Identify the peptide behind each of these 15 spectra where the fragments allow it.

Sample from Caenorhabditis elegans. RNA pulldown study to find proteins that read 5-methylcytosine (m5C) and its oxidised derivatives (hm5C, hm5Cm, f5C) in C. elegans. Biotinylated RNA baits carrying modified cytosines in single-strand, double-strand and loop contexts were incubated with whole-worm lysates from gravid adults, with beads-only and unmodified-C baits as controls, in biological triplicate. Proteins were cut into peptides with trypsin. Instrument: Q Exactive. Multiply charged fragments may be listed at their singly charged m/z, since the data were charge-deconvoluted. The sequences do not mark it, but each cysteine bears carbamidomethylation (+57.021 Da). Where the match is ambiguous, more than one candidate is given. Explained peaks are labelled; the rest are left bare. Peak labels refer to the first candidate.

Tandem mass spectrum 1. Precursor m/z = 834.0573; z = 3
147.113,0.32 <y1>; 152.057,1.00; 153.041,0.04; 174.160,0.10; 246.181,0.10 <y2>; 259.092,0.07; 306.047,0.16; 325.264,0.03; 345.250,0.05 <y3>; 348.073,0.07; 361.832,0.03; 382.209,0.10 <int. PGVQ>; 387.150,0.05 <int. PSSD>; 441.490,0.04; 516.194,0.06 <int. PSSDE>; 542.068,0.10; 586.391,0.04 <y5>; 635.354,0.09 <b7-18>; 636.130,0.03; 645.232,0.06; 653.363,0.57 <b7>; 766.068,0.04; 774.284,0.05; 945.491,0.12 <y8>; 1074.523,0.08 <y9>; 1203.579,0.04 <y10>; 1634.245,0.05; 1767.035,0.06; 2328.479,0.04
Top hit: APGVQTVPSSDEEEEDDELQVVK
ID confidence: 0.90
Molecular formula: C104H166N26O45
Monoisotopic mass: 2499.1500 Da
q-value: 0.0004
Protein: Ribosomal L1 domain-containing protein (CELE_F53F4.11, Q20720)
Residues whose order the peaks leave open: A1-V7, P8-E13, D16-E18, L19-Q20

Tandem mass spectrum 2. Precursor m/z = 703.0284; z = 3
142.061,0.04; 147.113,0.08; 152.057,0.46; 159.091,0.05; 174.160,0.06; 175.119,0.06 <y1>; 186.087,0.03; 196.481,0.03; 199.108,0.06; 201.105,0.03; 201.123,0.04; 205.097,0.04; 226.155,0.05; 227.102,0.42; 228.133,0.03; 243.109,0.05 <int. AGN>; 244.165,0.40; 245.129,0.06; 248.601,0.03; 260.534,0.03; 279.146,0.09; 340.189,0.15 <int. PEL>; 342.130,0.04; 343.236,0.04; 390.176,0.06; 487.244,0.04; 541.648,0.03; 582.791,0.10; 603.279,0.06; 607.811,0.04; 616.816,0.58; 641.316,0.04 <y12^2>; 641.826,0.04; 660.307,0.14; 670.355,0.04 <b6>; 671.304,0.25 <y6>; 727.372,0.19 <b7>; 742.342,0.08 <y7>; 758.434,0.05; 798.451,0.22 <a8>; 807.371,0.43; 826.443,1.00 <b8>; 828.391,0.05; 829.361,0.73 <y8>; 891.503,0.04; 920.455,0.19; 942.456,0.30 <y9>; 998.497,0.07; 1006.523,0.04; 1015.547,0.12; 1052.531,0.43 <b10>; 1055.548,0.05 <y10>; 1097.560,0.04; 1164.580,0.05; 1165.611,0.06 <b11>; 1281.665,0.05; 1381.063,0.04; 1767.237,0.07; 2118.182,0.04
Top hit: RLADVDGVPELISAGNMGHR
ID confidence: 0.90
Molecular formula: C88H147N29O29S
Monoisotopic mass: 2106.0640 Da
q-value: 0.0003
Protein: RNA_ligase domain-containing protein (CELE_ZK287.7, Q23459)
Residues whose order the peaks leave open: R1-D6, P9-E10, G15-H19

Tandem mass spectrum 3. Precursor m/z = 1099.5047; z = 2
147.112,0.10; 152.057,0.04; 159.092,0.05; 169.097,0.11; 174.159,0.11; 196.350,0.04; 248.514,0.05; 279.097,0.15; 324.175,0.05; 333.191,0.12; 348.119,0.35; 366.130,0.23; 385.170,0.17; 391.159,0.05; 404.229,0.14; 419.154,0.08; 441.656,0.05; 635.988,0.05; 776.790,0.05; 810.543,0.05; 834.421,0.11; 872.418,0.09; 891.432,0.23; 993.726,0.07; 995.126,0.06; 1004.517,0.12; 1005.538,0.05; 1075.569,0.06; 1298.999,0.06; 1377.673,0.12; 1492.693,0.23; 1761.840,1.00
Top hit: unidentified

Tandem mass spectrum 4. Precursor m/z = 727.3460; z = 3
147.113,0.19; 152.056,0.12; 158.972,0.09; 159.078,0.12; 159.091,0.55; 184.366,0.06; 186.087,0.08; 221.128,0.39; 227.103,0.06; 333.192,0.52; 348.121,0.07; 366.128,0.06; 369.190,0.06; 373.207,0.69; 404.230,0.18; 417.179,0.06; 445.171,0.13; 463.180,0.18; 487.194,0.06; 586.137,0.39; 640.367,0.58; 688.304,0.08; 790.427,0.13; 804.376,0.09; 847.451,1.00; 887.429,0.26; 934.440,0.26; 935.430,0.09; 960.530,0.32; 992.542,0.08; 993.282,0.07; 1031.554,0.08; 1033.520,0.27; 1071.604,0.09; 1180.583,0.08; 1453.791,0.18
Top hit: none found

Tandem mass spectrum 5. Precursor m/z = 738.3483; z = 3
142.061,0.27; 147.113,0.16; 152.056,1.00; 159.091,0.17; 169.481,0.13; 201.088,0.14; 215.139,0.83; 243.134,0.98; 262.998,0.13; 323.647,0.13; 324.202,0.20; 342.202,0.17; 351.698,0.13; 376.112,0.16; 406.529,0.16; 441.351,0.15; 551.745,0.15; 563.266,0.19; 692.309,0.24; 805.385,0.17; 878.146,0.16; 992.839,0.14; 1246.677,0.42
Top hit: unknown

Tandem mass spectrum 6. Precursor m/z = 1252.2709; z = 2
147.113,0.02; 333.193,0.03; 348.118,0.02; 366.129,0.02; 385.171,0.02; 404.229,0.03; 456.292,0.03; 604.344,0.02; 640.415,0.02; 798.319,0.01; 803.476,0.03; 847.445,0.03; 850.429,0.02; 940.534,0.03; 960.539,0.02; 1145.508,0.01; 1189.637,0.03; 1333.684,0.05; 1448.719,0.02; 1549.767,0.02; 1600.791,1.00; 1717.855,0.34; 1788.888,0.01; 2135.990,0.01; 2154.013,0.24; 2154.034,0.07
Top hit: unassigned

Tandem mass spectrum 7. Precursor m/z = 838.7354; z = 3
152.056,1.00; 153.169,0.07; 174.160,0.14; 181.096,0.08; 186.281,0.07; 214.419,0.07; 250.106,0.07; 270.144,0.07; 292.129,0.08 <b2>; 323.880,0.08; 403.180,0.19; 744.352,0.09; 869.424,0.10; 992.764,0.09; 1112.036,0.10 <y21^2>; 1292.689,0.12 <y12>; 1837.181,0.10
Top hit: YQGSENVCVGQPIDHAAVDDIVK
ID confidence: 0.60

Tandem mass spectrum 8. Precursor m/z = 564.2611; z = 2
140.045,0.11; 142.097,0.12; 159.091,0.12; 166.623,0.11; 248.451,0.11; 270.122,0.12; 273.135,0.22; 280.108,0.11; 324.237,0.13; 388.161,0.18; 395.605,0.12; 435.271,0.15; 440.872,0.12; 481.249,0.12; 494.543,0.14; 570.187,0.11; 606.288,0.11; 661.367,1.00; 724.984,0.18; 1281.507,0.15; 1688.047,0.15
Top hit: no confident match

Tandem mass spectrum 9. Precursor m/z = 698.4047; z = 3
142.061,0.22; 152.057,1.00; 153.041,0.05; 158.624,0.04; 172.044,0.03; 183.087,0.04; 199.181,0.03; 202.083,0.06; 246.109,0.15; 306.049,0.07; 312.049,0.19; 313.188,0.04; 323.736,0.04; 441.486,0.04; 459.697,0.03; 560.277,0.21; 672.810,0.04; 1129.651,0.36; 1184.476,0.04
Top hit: not identified

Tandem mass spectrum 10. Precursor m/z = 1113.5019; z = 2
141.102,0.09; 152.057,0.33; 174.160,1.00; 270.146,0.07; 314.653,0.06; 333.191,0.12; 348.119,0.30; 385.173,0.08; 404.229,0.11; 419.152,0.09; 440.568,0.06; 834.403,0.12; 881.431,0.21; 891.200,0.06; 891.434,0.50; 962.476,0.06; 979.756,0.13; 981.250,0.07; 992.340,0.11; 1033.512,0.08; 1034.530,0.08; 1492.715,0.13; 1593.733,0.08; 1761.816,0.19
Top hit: no reliable match

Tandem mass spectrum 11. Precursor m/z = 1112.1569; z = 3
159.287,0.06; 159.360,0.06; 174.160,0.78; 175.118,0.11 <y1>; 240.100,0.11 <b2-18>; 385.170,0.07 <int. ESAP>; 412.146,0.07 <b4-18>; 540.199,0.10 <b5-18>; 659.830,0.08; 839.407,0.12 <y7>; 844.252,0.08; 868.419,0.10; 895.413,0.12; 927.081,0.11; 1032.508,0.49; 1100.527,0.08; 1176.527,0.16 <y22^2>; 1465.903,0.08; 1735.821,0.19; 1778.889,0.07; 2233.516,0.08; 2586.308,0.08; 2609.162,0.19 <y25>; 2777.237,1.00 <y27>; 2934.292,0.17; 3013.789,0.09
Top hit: EQGDQPAGAESGGEESAPATFQVHDGLFMTDR
ID confidence: 0.60

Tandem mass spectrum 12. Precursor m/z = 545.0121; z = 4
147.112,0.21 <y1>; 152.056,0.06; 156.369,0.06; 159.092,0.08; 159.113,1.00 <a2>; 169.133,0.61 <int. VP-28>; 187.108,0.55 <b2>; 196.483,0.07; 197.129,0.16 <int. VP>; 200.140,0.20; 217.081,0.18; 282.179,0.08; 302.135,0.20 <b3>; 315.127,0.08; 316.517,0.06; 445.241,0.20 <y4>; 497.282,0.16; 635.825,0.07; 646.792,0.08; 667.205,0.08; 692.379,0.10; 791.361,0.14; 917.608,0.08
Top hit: SVDVPVYDFNTHSRDPNSK
ID confidence: 0.60

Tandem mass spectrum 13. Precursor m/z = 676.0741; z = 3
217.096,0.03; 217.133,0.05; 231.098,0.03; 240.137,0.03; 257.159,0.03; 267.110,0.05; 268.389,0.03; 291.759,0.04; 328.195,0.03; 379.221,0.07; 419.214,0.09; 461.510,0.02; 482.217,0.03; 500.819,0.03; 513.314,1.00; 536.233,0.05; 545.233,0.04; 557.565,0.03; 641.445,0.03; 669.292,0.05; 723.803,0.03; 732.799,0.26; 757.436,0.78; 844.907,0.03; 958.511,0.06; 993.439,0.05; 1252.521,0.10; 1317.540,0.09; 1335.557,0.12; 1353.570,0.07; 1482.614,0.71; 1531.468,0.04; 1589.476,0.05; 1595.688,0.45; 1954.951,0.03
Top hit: none found

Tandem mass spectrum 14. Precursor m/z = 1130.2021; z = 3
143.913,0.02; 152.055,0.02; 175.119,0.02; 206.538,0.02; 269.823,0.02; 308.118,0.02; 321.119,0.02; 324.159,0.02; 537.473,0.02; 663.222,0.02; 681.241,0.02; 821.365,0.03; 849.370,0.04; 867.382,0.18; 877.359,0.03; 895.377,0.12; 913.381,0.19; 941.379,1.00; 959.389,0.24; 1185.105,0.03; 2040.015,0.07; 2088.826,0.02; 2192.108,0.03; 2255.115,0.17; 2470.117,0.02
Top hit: not identified

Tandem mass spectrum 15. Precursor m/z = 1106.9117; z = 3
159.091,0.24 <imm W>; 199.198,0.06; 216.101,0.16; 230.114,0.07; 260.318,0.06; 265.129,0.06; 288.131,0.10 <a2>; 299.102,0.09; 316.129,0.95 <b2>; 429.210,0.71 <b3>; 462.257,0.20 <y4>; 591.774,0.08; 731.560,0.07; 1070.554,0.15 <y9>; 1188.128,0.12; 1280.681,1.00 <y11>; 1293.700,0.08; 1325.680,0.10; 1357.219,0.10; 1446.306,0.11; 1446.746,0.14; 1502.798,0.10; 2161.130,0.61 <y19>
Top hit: WELLQQM[Oxidation]NVGTRPINLEPIFQGYIDSLK
ID confidence: 0.60